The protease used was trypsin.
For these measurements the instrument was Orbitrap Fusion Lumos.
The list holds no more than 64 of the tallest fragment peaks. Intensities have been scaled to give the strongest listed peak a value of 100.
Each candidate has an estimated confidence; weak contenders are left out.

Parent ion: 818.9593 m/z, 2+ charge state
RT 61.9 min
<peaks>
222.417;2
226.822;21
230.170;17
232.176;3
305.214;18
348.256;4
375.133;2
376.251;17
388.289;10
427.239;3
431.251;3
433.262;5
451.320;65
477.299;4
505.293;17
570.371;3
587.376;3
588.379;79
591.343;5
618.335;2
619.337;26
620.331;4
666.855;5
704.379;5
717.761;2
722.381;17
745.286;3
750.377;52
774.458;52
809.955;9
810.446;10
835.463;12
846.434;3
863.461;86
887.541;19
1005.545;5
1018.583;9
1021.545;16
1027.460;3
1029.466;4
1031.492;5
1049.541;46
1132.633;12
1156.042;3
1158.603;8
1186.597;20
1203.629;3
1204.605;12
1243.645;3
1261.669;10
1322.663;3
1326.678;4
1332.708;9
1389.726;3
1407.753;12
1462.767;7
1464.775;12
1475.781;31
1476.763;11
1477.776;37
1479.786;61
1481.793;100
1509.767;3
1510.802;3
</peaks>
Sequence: (+304.21)-AENMLWHK(+304.21)
Estimated confidence: 99%
Could also be: none found
Modifications: a TMTpro tag on the N-terminus and a TMTpro tag on K8
Molecular formula: C62[13C]14H119N15[15N]4O18S
Calculated mass: 1635.9052 Da
Intensity explained: 60%
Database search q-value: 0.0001
Marked peaks:
<peaks>
222.417;2 <unknown>
226.822;21 <unknown>
230.170;17 <unknown>
232.176;3 <unknown>
305.214;18 <intact tag>
348.256;4 <a1+>
375.133;2 <ENM internal>
376.251;17 <b1+>
388.289;10 <unknown>
427.239;3 <unknown>
431.251;3 <unknown>
433.262;5 <unknown>
451.320;65 <y1+>
477.299;4 <a2+>
505.293;17 <b2+>
570.371;3 <y2-H2O+>
587.376;3 <unknown>
588.379;79 <y2+>
591.343;5 <a3+>
618.335;2 <unknown>
619.337;26 <b3+>
620.331;4 <unknown>
666.855;5 <unknown>
704.379;5 <unknown>
717.761;2 <unknown>
722.381;17 <a4+>
745.286;3 <unknown>
750.377;52 <b4+>
774.458;52 <y3+>
809.955;9 <precursor-H2O++>
810.446;10 <precursor-NH3++>
835.463;12 <a5+>
846.434;3 <b5-NH3+>
863.461;86 <b5+>
887.541;19 <y4+>
1005.545;5 <unknown>
1018.583;9 <y5+>
1021.545;16 <a6+>
1027.460;3 <unknown>
1029.466;4 <unknown>
1031.492;5 <unknown>
1049.541;46 <b6+>
1132.633;12 <y6+>
1156.042;3 <unknown>
1158.603;8 <a7+>
1186.597;20 <b7+>
1203.629;3 <unknown>
1204.605;12 <unknown>
1243.645;3 <unknown>
1261.669;10 <y7+>
1322.663;3 <unknown>
1326.678;4 <unknown>
1332.708;9 <unknown>
1389.726;3 <unknown>
1407.753;12 <unknown>
1462.767;7 <unknown>
1464.775;12 <unknown>
1475.781;31 <unknown>
1476.763;11 <unknown>
1477.776;37 <unknown>
1479.786;61 <unknown>
1481.793;100 <unknown>
1509.767;3 <unknown>
1510.802;3 <unknown>
</peaks>